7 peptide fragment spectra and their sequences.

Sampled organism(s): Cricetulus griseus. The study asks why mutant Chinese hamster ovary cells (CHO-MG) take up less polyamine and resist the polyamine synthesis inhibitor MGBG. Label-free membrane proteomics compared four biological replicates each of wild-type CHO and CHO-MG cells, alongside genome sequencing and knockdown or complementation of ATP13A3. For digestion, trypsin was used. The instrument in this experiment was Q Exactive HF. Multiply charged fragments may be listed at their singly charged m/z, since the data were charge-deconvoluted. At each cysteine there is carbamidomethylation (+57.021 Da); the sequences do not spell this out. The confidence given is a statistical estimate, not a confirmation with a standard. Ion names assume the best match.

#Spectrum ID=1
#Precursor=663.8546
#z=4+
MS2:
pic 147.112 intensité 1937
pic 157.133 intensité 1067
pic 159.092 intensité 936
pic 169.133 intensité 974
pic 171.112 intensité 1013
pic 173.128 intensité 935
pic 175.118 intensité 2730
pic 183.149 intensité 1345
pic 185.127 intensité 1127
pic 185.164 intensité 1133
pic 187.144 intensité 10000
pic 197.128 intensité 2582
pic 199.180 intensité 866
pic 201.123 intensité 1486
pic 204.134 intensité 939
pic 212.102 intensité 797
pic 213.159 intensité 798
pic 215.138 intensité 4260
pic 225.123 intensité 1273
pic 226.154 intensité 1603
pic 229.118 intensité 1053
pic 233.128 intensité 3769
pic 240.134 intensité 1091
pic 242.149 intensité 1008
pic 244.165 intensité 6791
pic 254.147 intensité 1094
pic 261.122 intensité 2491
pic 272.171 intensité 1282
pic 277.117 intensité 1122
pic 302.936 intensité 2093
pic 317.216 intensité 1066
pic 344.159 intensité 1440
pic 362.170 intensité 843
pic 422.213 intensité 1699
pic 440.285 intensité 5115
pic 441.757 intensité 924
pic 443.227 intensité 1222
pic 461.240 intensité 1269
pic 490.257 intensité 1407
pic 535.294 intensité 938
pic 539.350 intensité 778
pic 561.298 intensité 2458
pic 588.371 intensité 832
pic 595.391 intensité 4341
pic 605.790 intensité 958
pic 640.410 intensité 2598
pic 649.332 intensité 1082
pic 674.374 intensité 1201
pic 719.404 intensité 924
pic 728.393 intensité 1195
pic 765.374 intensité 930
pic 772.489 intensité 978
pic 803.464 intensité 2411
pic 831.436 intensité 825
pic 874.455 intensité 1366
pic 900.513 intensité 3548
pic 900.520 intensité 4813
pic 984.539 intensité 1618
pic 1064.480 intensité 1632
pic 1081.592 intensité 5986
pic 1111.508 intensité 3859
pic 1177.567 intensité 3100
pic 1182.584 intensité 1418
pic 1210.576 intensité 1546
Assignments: y(1) (147.112), a(2) (187.144), b(2)-H2O (197.128), b(2) (215.138), y(2)-H2O (226.154), y(2) (244.165), int(PYT-H2O) (344.159), int(PYT) (362.170), y(4) (440.285), y(8)-H2O(2+) (441.757), int(IPYS) (461.240), y(5) (539.350), y(7) (803.464), y(8) (900.520), b(10)-NH3 (1177.567)
Call: TIPYSDKLFEMVLGSAPYTVPVPK - 0.90
Molecular formula: C125H194N26O35S
Order not shown by the fragments: T1-I2, P3-A16, Y18-T19, P21-V22

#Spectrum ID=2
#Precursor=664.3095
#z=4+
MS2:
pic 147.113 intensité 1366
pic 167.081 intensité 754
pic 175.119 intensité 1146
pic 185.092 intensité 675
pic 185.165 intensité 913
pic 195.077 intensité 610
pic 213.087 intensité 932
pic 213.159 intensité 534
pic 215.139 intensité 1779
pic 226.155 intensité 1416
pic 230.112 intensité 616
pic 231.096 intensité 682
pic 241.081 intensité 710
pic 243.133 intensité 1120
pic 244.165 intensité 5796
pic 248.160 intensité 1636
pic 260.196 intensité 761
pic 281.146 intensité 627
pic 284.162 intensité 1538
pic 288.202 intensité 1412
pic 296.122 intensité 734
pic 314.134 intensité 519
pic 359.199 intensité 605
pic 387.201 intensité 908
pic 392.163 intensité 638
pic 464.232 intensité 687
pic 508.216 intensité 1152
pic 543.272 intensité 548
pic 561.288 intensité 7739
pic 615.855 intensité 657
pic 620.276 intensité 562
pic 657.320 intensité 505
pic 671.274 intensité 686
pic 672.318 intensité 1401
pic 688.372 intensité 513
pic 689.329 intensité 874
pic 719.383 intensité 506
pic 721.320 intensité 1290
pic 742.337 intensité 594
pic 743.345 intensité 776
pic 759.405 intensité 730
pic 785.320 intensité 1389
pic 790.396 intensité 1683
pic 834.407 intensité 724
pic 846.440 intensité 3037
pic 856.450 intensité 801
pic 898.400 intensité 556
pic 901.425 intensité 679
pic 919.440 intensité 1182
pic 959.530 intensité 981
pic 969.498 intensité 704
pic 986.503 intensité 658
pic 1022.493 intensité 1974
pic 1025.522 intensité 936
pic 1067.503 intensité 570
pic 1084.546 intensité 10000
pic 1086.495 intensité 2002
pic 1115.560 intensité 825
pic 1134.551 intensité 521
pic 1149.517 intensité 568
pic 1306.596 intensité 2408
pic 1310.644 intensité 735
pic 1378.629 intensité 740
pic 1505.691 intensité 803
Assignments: y(1) (147.113), y(2) (248.160), y(5)(2+) (281.146), int(PSE-H2O) (296.122), int(PSE) (314.134), int(PFM[Oxidation]) (392.163), y(4) (464.232), y(5)-H2O (543.272), y(5) (561.288), int(PFM[Oxidation]LD) (620.276), y(6)-NH3 (672.318), b(12)(2+) (689.329), y(7) (790.396), y(8)-H2O (901.425), y(8) (919.440), b(9) (1134.551), y(10) (1149.517), b(11) (1306.596), b(13) (1505.691)
Call: KKPFM[Oxidation]LDEEGDAQTEETQPSETK - 0.90
Molecular formula: C111H176N28O45S
Order not shown by the fragments: K1-E9, G10-D11, T14-E15, T17-Q18, S20-E21

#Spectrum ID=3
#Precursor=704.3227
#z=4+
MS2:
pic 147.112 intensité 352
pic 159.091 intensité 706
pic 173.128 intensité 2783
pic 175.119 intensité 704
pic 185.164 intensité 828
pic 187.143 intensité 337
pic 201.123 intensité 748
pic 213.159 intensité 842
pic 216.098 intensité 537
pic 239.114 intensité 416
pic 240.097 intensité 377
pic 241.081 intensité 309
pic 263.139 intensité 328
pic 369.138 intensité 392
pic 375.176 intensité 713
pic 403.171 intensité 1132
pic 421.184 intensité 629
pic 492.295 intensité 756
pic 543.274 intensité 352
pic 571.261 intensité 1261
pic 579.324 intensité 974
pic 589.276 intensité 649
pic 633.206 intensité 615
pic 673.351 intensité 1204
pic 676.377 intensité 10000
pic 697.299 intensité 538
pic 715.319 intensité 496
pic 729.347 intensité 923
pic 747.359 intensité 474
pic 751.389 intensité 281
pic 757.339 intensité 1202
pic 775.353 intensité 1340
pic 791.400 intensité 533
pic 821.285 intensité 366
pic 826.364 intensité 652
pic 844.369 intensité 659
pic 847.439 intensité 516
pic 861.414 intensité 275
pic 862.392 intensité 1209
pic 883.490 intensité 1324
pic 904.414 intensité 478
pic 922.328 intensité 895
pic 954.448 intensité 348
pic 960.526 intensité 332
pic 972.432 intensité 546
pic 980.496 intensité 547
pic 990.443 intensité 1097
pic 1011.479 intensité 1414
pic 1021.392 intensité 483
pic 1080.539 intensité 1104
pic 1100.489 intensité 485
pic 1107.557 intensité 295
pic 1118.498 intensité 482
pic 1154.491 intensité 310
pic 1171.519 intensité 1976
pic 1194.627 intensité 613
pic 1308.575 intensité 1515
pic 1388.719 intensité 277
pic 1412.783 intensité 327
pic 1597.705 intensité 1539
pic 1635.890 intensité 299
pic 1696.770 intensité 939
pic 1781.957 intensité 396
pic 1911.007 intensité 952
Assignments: immonium W (159.091), int(VT-CO) (173.128), y(1) (175.119), int(VT) (201.123), int(SQ) (216.098), int(TH) (239.114), b(4)-H2O (403.171), b(4) (421.184), y(4) (492.295), b(6)-H2O (571.261), y(5) (579.324), b(6) (589.276), y(6) (676.377), a(7) (747.359), b(7)-H2O (757.339), b(7) (775.353), y(7) (791.400), b(8)-H2O (844.369), b(8) (862.392), y(16)-NH3(2+) (904.414), b(9)-H2O (972.432), b(9) (990.443), y(9) (1011.479), b(10)-H2O (1100.489), b(10) (1118.498), y(10)-NH3 (1154.491), y(10) (1171.519), y(11) (1308.575), y(14) (1597.705), y(15) (1696.770)
Call: EGPHPAWSQQVTSTHCGYDPSGLFR - 0.99
Molecular formula: C123H176N36O39S
Order not shown by the fragments: E1-H4, P5-A6, T12-T14, G17-Y18, G22-F24

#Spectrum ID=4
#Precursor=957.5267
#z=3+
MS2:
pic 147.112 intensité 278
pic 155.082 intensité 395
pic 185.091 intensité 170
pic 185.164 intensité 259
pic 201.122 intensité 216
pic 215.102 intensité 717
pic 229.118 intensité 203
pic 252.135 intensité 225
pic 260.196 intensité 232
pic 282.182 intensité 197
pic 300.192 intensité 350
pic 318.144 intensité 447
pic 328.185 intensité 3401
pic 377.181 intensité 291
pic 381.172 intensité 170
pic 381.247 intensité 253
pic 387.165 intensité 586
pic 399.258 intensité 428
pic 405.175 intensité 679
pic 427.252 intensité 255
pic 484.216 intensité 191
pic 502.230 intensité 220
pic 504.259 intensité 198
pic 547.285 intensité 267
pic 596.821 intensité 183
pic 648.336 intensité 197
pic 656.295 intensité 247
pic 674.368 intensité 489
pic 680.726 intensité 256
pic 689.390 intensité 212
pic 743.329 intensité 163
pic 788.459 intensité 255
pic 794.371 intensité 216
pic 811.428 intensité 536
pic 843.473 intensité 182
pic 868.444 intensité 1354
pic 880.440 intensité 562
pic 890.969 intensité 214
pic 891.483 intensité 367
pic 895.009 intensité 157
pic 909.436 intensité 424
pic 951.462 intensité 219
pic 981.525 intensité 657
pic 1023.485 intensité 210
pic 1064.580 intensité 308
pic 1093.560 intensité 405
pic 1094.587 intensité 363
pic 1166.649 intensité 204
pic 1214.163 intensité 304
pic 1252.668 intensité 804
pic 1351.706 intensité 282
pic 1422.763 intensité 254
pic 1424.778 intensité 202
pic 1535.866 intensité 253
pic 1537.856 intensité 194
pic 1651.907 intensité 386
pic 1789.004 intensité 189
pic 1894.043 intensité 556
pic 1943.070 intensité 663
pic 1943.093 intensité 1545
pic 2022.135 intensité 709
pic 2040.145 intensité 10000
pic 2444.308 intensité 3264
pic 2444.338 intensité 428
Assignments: y(1) (147.112), int(PG) (155.082), int(SP) (185.091), int(DL-CO) (201.122), b(2) (215.102), int(DL) (229.118), int(PPG) (252.135), y(2) (260.196), a(3) (300.192), int(PGY) (318.144), b(3) (328.185), a(4) (399.258), int(PGYS) (405.175), b(4) (427.252), int(PGYSP) (502.230), y(4) (504.259), y(6) (674.368), y(7) (811.428), y(8) (868.444), y(18)(2+) (895.009), y(9) (981.525), y(25)-NH3(2+) (1214.163), y(12) (1252.668), y(14) (1422.763), y(15) (1535.866), y(18) (1789.004), y(20) (1943.093), y(21)-H2O (2022.135), y(21) (2040.145), y(25) (2444.308)
Call: VDLVPGYSPPGPGVLAVSALLGHGLDELK - 0.99
Molecular formula: C132H212N32O39
Order not shown by the fragments: V1-D2, P5-S8, P10-G11, P12-V14, A16-V17, S18-L20, G24-L25, D26-E27

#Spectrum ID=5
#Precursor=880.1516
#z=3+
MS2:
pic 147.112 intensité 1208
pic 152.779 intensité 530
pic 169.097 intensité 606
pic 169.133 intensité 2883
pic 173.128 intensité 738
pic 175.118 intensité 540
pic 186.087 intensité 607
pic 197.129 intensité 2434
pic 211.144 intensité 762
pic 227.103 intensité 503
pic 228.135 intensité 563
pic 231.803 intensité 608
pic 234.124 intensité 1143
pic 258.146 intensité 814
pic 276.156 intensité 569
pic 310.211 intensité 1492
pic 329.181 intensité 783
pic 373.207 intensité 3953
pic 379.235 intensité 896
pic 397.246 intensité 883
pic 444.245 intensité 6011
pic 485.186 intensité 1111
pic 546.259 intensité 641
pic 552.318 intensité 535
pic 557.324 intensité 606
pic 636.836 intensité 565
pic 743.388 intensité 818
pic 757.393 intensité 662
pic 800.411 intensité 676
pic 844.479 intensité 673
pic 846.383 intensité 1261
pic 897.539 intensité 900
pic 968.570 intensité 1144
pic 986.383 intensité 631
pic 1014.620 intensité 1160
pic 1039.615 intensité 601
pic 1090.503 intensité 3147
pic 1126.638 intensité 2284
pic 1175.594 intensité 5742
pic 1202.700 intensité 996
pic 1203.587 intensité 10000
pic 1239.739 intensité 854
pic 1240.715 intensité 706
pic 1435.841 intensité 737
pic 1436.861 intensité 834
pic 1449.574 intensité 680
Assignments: y(1) (147.112), int(AP) (169.097), int(PV-CO) (169.133), int(GAG) (186.087), int(PV) (197.129), int(IP) (211.144), int(EP) (227.103), int(VQ) (228.135), a(2) (234.124), y(2)-H2O (258.146), y(2) (276.156), int(IPV) (310.211), int(SAAV) (329.181), y(3) (373.207), int(PVLS) (397.246), y(4) (444.245), y(5) (557.324), b(15)(2+) (800.411), b(8) (846.383), y(8) (897.539), y(9) (968.570), y(10) (1039.615), b(10) (1090.503), y(11) (1126.638), a(11) (1175.594), b(11) (1203.587), y(12) (1239.739), y(14) (1435.841)
Call: NFGAGNREPFIPVLSAAVQLIAPEK - 0.99
Molecular formula: C121H192N32O34
Order not shown by the fragments: N1-E8, P9-F10, P12-V13, V18-L20

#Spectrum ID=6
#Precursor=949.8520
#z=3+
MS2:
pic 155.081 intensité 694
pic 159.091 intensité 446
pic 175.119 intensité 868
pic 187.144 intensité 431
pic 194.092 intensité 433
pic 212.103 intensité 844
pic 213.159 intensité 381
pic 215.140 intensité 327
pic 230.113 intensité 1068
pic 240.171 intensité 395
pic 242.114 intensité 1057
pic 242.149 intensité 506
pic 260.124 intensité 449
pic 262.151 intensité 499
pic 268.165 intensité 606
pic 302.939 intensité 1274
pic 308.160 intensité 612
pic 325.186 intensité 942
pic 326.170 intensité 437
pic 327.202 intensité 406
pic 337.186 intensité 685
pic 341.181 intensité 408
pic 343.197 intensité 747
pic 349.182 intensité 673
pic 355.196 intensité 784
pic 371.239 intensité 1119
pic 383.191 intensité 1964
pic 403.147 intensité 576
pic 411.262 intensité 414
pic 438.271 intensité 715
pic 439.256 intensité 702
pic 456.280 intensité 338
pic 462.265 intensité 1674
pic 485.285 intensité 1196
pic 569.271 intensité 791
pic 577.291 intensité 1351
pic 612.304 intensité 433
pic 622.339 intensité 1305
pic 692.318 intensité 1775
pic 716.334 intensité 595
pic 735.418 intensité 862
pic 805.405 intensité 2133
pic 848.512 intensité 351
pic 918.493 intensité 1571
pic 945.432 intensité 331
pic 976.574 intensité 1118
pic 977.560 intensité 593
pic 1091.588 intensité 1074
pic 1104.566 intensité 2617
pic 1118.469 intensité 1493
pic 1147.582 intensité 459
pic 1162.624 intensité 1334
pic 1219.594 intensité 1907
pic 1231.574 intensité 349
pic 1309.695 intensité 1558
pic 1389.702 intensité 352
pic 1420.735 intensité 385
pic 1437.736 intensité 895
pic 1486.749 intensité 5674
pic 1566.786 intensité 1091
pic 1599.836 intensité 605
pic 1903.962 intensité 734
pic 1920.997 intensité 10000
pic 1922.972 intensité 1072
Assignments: int(PG) (155.081), y(1) (175.119), int(TI-CO) (187.144), b(2)-H2O (212.103), int(LV) (213.159), int(TI) (215.140), b(2) (230.113), int(PGS) (242.114), int(QL) (242.149), int(SAT) (260.124), int(IPG) (268.165), b(3)-H2O (325.186), b(3)-NH3 (326.170), b(3) (343.197), int(IPGS) (355.196), y(3) (371.239), b(4)-H2O (438.271), b(4)-NH3 (439.256), b(4) (456.280), y(4) (485.285), y(5) (622.339), y(6) (735.418), y(7) (848.512), y(8) (976.574), y(9) (1091.588), y(10) (1162.624), y(11) (1309.695), y(12)-NH3 (1420.735), y(12) (1437.736), y(13) (1566.786), y(17)-NH3 (1903.962), y(17) (1920.997)
Call: QTILVSATIPGSIEQFADQLLHNPVR - 0.99
Molecular formula: C127H207N35O39
Order not shown by the fragments: Q1-T2, V5-I9, P10-I13, P24-V25

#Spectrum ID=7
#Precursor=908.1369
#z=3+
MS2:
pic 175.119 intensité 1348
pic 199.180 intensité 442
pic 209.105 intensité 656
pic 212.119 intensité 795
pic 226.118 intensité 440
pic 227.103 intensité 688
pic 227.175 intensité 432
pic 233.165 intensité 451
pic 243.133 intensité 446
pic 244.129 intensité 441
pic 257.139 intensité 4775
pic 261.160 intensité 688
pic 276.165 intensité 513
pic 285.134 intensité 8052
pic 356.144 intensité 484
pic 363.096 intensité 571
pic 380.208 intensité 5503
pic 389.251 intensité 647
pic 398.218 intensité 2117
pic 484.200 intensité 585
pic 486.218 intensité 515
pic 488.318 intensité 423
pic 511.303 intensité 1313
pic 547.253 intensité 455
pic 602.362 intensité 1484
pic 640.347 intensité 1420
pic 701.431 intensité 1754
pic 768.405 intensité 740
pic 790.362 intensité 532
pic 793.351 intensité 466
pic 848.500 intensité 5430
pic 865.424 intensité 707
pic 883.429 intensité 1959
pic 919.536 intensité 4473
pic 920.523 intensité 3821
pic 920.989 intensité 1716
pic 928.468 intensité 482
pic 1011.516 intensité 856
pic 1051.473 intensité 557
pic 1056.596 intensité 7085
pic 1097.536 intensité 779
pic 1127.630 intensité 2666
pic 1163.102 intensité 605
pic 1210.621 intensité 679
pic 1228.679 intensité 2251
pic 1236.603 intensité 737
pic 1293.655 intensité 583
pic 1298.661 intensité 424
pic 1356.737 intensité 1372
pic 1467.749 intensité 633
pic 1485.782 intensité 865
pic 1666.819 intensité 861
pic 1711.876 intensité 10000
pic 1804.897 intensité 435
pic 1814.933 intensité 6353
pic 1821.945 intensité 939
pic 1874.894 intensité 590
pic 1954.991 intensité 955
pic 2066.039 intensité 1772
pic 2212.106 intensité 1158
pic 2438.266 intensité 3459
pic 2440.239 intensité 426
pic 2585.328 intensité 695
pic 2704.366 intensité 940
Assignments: y(1) (175.119), int(LL-CO) (199.180), int(AH) (209.105), int(PE) (227.103), int(LL) (227.175), int(FL-CO) (233.165), int(LE) (243.133), int(DK) (244.129), a(2) (257.139), int(FL) (261.160), y(2) (276.165), b(2) (285.134), int(PEE) (356.144), b(3)-H2O (380.208), y(3) (389.251), b(3) (398.218), int(PEEQ) (484.200), int(LEQD) (486.218), y(4) (488.318), b(4) (511.303), y(5) (602.362), b(5) (640.347), y(6) (701.431), b(6) (768.405), y(7) (848.500), b(7)-H2O (865.424), b(7) (883.429), y(8) (919.536), b(8) (1011.516), y(9) (1056.596), y(19)-H2O(2+) (1097.536), y(10) (1127.630), y(20)(2+) (1163.102), y(21)-H2O(2+) (1210.621), y(11) (1228.679), y(12) (1356.737), y(13) (1485.782), b(14) (1666.819), y(15) (1711.876), y(16)-H2O (1821.945), b(16) (1874.894), y(17) (1954.991), y(18)-NH3 (2066.039), y(19) (2212.106), y(21) (2438.266), y(22) (2585.328)
Call: HFLLEQDKPEEQTAHAFVNVLTR - 0.99
Molecular formula: C122H188N34O37
Order not shown by the fragments: P9-E10